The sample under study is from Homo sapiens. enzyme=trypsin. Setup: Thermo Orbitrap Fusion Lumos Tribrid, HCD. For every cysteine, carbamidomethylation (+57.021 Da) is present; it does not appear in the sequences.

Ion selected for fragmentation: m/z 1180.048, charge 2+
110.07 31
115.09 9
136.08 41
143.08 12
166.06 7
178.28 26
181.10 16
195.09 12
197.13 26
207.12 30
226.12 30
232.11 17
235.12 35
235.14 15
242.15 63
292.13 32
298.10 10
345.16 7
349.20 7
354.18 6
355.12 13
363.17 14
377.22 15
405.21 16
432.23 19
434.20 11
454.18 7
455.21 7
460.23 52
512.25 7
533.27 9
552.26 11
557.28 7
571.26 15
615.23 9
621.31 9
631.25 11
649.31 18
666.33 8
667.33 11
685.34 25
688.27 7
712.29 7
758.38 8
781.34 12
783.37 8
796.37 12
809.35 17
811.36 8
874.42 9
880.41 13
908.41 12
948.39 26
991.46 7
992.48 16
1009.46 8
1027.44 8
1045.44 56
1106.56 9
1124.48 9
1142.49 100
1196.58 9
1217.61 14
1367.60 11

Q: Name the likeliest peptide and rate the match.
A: AAVYQPQPHPQPPPYGHCVTD
P(correct): 0.99
Other possibilities: -

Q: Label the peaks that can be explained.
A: 631.25 y5, 688.27 y6, 948.39 y8, 1045.44 y9, 1142.49 y10, 1367.60 y12, 143.08 b2, 242.15 b3, 405.21 b4, 533.27 b5, 758.38 b7, 1217.61 b11, 1027.44 y9-H2O, 1124.48 y10-H2O, 115.09 a2, 377.22 a4, 195.09 int. GH, 207.12 int. PH-CO, 226.12 int. QP, 235.12 int. PH, 292.13 int. YQ, 298.10 int. HC, 354.18 int. QPQ, 355.12 int. GHC, 460.23 int. PQPH, 512.25 int. PPPYG, 552.26 int. PPYGH, 557.28 int. PQPHP, 615.23 int. PYGHC, 649.31 int. PPPYGH, 685.34 int. PQPHPQ, 110.07 imm H, 136.08 imm Y

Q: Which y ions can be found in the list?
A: y5, y6, y8, y9, y10 and y12.

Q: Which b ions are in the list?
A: b2, b3, b4, b5, b7 and b11.

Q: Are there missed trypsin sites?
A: There are none.